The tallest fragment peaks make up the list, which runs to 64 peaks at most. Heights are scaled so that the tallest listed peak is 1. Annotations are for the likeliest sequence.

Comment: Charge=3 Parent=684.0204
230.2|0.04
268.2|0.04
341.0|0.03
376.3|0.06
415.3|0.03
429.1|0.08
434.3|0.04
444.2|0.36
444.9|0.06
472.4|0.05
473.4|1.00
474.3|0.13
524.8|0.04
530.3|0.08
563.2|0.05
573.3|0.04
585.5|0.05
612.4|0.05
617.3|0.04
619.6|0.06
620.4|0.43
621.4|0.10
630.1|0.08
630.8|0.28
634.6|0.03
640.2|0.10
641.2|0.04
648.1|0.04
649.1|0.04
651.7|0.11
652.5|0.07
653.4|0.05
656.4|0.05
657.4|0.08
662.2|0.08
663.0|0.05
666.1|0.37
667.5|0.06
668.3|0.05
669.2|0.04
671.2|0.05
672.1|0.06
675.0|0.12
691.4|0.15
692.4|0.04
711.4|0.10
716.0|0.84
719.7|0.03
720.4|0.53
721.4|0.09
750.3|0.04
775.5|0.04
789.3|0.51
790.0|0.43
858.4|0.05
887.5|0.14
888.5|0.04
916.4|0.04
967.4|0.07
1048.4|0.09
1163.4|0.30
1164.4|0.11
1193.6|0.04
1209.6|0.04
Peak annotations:
y1 376.3
y6^2 444.2
y2 473.4
y2 13C 474.3
b8^2 524.8
b9-H2O^2 573.3
y9^2 617.3
y3 620.4
y3 13C 621.4
b10^2 630.8
y10^2 666.1
y4 691.4
b12^2 716.0
b5 720.4
b5 13C 721.4
b13^2 789.3
y6 887.5
y6 13C 888.5
b8 1048.4
b9 1163.4
b9 13C 1164.4
Sequences that fit:
- (+229.16)-SGSC(+57.02)VPC(+57.02)ADPVAFPK(+229.16) 0.99
Chemical formula: C84[13C]8H146N20[15N]2O26S2 | Monoisotopic mass: 2049.0429 Da | Error: -1.7 ppm | Share of listed intensity explained: 67% | Cleavages seen: 9 of 14 | Observed mass: 2049.039 Da | Residues whose order the peaks leave open: S1-V5, C7-A8

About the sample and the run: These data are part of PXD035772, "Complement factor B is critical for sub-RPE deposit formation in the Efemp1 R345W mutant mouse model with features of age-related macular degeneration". Sample source (organism): Mus musculus. The study tests whether alternative complement pathway factor B (Cfb) is needed for sub-RPE deposit formation in Efemp1 R345W knock-in mice, a model with features of age-related macular degeneration. Eye proteomes from aged mice of different genotypes were compared by TMT11 multiplexed quantitative proteomics. All runs are fractions of one pooled labelled sample. Whole eyes minus lens; reduction, alkylation, ethanol-chloroform precipitation, trypsin digestion, TMT11 labelling, pooled, high-pH reversed-phase fractionation into 12 fractions, SPS-MS3 on Orbitrap Fusion Lumos. The protein sample was treated with trypsin for digestion. Instrument: Orbitrap Fusion Lumos, CID. The fragment scans are low resolution (about ±0.5 m/z).